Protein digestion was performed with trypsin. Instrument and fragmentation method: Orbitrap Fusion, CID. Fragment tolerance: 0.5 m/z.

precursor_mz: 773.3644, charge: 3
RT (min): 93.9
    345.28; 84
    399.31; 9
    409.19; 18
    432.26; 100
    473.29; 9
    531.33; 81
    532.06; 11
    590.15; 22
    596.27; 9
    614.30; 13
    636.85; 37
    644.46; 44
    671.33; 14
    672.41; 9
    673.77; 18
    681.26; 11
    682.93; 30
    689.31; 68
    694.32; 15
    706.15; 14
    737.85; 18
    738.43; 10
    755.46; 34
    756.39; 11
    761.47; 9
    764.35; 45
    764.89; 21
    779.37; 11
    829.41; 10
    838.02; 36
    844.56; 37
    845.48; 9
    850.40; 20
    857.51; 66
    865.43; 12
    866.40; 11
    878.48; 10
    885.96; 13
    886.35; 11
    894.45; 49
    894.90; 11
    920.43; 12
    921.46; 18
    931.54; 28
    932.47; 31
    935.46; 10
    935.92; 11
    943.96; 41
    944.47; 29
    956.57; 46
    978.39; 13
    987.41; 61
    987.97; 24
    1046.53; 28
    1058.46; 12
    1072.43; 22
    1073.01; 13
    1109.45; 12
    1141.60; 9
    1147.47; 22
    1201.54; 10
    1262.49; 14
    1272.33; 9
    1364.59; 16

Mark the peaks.
y3 = 345.28, y4 = 432.26, y5 = 531.33, b12++ = 636.85, y6 = 644.46, b6 = 681.26, b13++ = 694.32, b14++ = 737.85, y7-H2O = 755.46, y7-H2O isotope = 756.39, b15-H2O++ = 764.35, b16++ = 838.02, y8 = 844.56, y8 isotope = 845.48, b17++ = 894.45, y9 = 931.54, b18++ = 943.96, b19++ = 987.41, y10 = 1046.53, y20++ = 1058.46, b21++ = 1072.43, b11 = 1109.45

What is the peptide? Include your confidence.
AMPMHIADNAGYDSAELVSGLR [very high]

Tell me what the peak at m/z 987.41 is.
mz=987.41; ion=b19++; description=the first 19 residues (AMPMHIADNAGYDSAELVS), charge 2+